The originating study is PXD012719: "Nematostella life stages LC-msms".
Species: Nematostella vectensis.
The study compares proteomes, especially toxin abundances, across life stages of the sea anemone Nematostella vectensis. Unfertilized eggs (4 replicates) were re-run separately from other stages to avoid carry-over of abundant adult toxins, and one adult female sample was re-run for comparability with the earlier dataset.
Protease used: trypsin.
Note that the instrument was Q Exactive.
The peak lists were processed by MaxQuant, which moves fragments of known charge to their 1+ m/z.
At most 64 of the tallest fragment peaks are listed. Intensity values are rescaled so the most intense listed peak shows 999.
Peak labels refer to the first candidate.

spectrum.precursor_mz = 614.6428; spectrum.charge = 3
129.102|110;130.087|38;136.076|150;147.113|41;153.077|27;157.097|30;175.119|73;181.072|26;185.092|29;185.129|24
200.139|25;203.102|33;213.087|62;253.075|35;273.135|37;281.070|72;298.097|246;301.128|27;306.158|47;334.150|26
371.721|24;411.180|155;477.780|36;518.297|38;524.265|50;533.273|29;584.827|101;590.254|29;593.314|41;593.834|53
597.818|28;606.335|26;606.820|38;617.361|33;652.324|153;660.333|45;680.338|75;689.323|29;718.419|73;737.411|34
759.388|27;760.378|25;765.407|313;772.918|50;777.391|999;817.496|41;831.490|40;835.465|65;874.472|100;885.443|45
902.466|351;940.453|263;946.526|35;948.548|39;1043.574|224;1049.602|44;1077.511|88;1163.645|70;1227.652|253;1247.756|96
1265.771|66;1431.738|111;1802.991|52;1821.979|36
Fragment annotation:
m/z 136.076: Imm-Y
m/z 157.097: int PS-CO
m/z 175.119: y1
m/z 185.092: int PS
m/z 185.129: int AL
m/z 273.135: int HY-CO
m/z 298.097: b2
m/z 301.128: int HY
m/z 411.180: b3
m/z 524.265: b4
m/z 533.273: b9(2+)
m/z 652.324: b6
m/z 680.338: y6
m/z 737.411: a7
m/z 759.388: y7-H2O
m/z 765.407: b7
m/z 772.918: y14(2+)
m/z 777.391: y7
m/z 874.472: a8
m/z 902.466: b8
m/z 940.453: y8
m/z 1077.511: y9
m/z 1431.738: y13
Peptide: C[Carbamidomethyl]HIIGALHYPSSMLSR
Match confidence: confident, 99%
PTMs: carbamidomethylation on C1; Elemental formula: C80H128N24O22S2; Theoretical neutral mass: 1840.9076 Da; Error: -0.6 ppm; Share of listed intensity explained: 60%; Cleavages seen: 9 of 15; Observed mass: 1840.907 Da; Residues the ladder does not order: C1-H2, G5-A6, S11-S15